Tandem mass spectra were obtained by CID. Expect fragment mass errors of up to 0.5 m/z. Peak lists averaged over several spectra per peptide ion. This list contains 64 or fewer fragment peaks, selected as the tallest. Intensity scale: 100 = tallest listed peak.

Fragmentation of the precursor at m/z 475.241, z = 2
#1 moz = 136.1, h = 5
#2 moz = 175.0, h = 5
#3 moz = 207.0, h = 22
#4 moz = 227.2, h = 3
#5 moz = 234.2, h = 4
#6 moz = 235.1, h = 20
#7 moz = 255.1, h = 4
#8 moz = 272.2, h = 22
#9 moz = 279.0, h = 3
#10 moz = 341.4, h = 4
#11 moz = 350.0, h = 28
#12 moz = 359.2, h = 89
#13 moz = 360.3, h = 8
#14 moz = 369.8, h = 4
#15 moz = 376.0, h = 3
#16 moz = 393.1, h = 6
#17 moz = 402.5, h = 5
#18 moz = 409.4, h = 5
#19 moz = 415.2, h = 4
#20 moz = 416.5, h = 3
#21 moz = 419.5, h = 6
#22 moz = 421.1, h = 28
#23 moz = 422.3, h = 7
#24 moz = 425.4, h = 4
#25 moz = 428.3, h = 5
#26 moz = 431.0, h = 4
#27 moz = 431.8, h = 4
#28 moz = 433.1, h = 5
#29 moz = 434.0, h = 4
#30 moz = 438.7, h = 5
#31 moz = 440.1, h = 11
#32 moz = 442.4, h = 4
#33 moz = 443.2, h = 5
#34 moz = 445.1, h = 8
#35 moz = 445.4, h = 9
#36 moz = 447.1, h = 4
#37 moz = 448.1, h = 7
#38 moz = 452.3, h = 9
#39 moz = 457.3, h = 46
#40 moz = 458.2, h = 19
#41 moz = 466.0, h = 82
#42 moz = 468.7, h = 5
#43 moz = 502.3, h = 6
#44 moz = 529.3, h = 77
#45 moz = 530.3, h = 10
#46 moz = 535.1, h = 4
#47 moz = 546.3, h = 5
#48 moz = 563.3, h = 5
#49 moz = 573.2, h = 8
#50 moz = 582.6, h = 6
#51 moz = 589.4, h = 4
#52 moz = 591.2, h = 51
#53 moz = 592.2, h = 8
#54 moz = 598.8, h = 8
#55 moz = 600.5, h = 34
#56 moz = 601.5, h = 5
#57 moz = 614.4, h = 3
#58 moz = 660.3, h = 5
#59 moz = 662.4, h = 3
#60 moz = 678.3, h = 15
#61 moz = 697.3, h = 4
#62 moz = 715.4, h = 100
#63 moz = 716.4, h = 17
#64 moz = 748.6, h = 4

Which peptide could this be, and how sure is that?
{"AYDAGLSPR": "very strong"}

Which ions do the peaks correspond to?
136.1 immonium Y, 207.0 a2, 235.1 b2, 255.1 y2-NH3, 272.2 y2, 350.0 b3, 359.2 y3, 360.3 y3 13C, 421.1 b4, 422.3 b4 13C, 466.0 parent-H2O^2, 529.3 y5, 530.3 y5 13C, 563.3 a6, 573.2 b6-H2O, 591.2 b6, 592.2 b6 13C, 600.5 y6, 601.5 y6 13C, 660.3 b7-H2O, 678.3 b7, 697.3 y7-H2O, 715.4 y7, 716.4 y7 13C

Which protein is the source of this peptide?
Probable ATP-citrate synthase subunit 1 (SPBC1703.07, Q9P7W3), residues 469 to 477.

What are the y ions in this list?
y2, y3, y5, y6 and y7.

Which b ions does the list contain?
b2, b3, b4, b6 and b7.